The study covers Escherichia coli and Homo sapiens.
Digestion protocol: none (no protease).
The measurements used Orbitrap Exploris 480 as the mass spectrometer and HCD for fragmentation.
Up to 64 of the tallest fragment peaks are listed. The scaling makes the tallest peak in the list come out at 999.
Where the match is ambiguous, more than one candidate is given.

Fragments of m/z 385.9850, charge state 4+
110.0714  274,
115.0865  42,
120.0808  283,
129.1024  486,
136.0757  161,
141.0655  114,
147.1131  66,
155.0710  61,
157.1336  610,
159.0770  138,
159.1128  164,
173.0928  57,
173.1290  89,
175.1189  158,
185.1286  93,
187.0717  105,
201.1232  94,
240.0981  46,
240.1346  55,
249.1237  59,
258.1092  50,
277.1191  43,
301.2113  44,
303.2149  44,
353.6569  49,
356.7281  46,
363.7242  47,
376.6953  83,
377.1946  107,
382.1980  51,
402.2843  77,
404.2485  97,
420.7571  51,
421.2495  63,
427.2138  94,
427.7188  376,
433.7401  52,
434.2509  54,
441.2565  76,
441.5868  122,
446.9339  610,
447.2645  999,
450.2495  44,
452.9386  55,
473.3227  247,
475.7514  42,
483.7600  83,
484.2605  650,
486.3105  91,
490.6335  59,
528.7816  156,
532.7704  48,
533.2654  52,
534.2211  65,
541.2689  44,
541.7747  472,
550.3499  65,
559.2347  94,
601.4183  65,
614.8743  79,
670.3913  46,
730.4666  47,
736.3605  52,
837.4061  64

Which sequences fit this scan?
1) AIQEKIQEKAVKR, very strong, 99%

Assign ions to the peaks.
157.1336 -> a2, 473.3227 -> y4, 175.1189 -> y1, 185.1286 -> b2, 486.3105 -> y8(2+), 614.8743 -> y10(2+), 402.2843 -> y3, 601.4183 -> y5, 550.3499 -> y9(2+), 421.2495 -> y7-NH3(2+), 490.6335 -> y12(3+), 452.9386 -> y11(3+), 420.7571 -> y7-H2O(2+), 730.4666 -> y6, 356.7281 -> y6-H2O(2+), 670.3913 -> y11-NH3(2+), 303.2149 -> y2, 301.2113 -> y5(2+)

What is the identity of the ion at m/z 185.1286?
The m/z 185.1286 peak is b2, meaning the first 2 residues (AI), charge 1+.

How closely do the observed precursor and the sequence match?
The calculated m/z equals 385.9847; accordingly, the error equals +0.8 ppm.

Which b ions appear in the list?
b2.

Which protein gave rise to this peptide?
Aldo-keto reductase family 1 member B10 (AKR1B10, O60218, Homo sapiens), residues 58 to 70.